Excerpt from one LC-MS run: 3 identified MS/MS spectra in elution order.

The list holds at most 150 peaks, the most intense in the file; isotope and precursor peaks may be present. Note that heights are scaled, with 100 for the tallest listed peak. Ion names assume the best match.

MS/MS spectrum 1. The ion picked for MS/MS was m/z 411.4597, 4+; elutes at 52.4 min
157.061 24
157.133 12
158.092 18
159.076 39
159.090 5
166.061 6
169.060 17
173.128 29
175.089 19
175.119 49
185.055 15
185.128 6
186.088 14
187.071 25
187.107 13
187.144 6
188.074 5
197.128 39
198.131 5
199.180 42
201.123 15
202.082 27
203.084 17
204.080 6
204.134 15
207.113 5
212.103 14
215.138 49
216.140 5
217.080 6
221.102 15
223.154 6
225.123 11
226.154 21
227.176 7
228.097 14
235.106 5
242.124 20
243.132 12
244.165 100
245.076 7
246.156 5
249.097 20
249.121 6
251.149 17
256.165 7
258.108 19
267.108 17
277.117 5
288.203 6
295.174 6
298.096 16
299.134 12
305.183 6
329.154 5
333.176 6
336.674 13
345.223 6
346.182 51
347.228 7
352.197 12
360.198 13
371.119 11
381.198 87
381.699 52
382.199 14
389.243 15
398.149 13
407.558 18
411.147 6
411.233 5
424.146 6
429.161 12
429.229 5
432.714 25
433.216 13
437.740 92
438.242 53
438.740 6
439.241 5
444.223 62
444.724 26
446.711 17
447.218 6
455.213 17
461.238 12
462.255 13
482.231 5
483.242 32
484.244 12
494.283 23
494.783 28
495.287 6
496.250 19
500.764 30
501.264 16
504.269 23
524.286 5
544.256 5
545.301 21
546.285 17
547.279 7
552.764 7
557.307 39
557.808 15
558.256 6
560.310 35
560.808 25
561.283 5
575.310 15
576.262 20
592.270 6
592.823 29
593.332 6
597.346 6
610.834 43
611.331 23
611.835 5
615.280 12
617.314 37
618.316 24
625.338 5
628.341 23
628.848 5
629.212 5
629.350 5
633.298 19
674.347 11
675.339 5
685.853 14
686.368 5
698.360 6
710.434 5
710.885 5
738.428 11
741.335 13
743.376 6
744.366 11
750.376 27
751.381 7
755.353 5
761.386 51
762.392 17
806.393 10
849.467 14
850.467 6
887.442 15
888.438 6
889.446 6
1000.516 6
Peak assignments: 185.055 = b2-NH3, 202.082 = b2, 347.228 = y3, 371.119 = b4-NH3, 444.223 = y7++, 444.724 = y7++ 13C, 462.255 = y4, 500.764 = y8++, 501.264 = y8++ 13C, 557.307 = y9++, 557.808 = y9++ 13C, 592.823 = y10++, 628.341 = y11++, 628.848 = y11++ 13C, 629.350 = y11++ 13C2, 685.853 = y12++, 750.376 = y6, 751.381 = y6 13C, 887.442 = y7, 888.438 = y7 13C, 889.446 = y7 13C2, 1000.516 = y8
Plausible peptides: {"SNADAALLHC[Carbamidomethyl]KDTVK": "very strong, 99%"}

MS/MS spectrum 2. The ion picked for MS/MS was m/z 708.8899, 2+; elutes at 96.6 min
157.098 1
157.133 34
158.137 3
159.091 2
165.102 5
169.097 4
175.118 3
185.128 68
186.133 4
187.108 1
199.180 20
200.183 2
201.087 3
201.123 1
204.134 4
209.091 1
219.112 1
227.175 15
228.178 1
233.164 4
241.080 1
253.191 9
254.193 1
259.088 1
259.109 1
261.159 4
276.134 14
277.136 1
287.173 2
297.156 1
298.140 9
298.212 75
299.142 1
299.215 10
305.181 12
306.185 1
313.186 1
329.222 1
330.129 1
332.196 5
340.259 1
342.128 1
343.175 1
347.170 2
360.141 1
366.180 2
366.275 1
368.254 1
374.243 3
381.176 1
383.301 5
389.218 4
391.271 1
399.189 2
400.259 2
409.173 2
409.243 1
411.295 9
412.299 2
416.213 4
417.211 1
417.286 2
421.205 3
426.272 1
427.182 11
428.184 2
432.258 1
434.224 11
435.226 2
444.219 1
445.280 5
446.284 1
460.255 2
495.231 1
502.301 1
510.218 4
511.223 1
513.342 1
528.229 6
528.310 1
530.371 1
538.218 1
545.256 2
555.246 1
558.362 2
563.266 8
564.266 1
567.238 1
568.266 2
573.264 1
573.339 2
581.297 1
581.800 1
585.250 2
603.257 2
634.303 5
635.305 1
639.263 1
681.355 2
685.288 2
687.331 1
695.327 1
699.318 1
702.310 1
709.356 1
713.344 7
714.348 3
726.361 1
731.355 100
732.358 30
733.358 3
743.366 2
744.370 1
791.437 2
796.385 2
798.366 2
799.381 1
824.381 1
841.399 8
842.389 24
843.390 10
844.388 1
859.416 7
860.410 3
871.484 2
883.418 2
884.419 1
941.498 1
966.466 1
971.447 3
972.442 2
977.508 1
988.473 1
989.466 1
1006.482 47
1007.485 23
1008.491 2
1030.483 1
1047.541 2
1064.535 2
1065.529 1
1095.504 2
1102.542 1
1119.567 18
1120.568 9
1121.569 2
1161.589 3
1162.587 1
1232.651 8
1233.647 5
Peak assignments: 157.133 = a2, 158.137 = a2 13C, 169.097 = internal PA, 185.128 = b2, 186.133 = b2 13C, 187.108 = y2-NH3, 199.180 = internal IL-CO, 200.183 = internal IL-CO 13C, 201.087 = internal AE, 204.134 = y2, 227.175 = internal IL, 228.178 = internal IL 13C, 233.164 = internal IF-CO, 261.159 = internal IF, 276.134 = internal FQ, 277.136 = internal FQ 13C, 287.173 = y3-H2O, 297.156 = internal QPA, 298.140 = internal PAE, 298.212 = b3, 299.142 = internal PAE 13C, 299.215 = b3 13C, 305.181 = y3, 306.185 = y3 13C, 330.129 = internal AEE, 340.259 = internal ILI, 342.128 = internal EET-H2O, 360.141 = internal EET, 366.180 = y7++, 374.243 = internal LIF, 383.301 = a4, 389.218 = internal IFQ, 411.295 = b4, 412.299 = b4 13C, 416.213 = y4-H2O, 421.205 = y8-H2O++, 427.182 = internal PAEE, 428.184 = internal PAEE 13C, 434.224 = y4, 435.226 = y4 13C, 495.231 = y9-NH3++, 502.301 = internal LIFQ, 528.229 = internal PAEET, 530.371 = a5, 545.256 = y5-H2O, 558.362 = b5, 563.266 = y5, 564.266 = y5 13C, 585.250 = internal PAEETG, 634.303 = y6, 635.305 = y6 13C, 713.344 = y7-H2O, 714.348 = y7-H2O 13C, 731.355 = y7, 732.358 = y7 13C, 733.358 = y7 13C2, 841.399 = y8-H2O, 842.389 = y8-NH3, 843.390 = y8-NH3 13C, 844.388 = y8-NH3 13C2, 859.416 = y8, 988.473 = y9-H2O, 1006.482 = y9, 1007.485 = y9 13C, 1008.491 = y9 13C2, 1102.542 = y10-NH3, 1119.567 = y10, 1120.568 = y10 13C, 1121.569 = y10 13C2, 1232.651 = y11, 1233.647 = y11 13C
Plausible peptides: {"AILIFQPAEETGK": "very strong, 99%"}
Probably co-isolated: GGSDRPDLPAEFSDITYER (3+), giving 175.118 = y1, 681.355 = y5, 685.288 = b7, 796.385 = y6, 883.418 = y7, 966.466 = b10, 1030.483 = y8, 1095.504 = b11

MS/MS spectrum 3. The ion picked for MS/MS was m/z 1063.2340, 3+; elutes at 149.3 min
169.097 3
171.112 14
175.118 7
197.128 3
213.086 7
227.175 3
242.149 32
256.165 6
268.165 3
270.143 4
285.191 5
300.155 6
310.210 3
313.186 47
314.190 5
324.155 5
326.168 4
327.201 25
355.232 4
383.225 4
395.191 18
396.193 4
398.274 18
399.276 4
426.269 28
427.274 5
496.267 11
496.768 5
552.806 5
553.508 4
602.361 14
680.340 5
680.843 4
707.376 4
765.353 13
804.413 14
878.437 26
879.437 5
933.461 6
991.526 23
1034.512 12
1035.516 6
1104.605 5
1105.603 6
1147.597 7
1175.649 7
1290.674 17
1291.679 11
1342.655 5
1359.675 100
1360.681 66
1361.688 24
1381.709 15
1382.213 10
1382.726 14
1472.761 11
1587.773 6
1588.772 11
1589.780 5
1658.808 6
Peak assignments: 169.097 = internal AP, 171.112 = b2, 175.118 = y1, 213.086 = internal PD, 227.175 = internal IL, 242.149 = b3, 256.165 = internal AAL, 285.191 = a4, 300.155 = internal LAD, 313.186 = b4, 314.190 = b4 13C, 324.155 = internal PPE, 326.168 = internal DLP, 355.232 = internal VAAL, 395.191 = internal PPEA, 396.193 = internal PPEA 13C, 398.274 = a5, 399.276 = a5 13C, 426.269 = b5, 427.274 = b5 13C, 602.361 = y5, 680.340 = y12++, 680.843 = y12++ 13C, 804.413 = y7, 933.461 = y8, 1034.512 = y9, 1035.516 = y9 13C, 1147.597 = y10, 1342.655 = y12-NH3, 1359.675 = y12, 1360.681 = y12 13C, 1361.688 = y12 13C2, 1381.709 = y26++, 1382.213 = y26++ 13C, 1382.726 = y26++ 13C2, 1472.761 = y13, 1587.773 = y14, 1588.772 = y14 13C, 1589.780 = y14 13C2, 1658.808 = y15
Plausible peptides: {"AVAALPPEAPAAMILLADLPDLTESDLNTVR": "strong, 90%"}

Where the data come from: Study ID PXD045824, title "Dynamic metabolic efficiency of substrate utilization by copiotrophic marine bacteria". The study covers Alteromonas macleodii and Ruegeria pomeroyi DSS-3. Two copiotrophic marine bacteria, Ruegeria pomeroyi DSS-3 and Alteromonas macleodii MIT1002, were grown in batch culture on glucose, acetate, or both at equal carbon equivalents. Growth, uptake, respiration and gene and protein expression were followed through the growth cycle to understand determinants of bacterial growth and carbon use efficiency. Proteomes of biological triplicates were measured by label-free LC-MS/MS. Sample conditions: strain: DSS-3; material: cells; medium: acetate. The enzyme used for digestion was trypsin. Instrument: Orbitrap Fusion.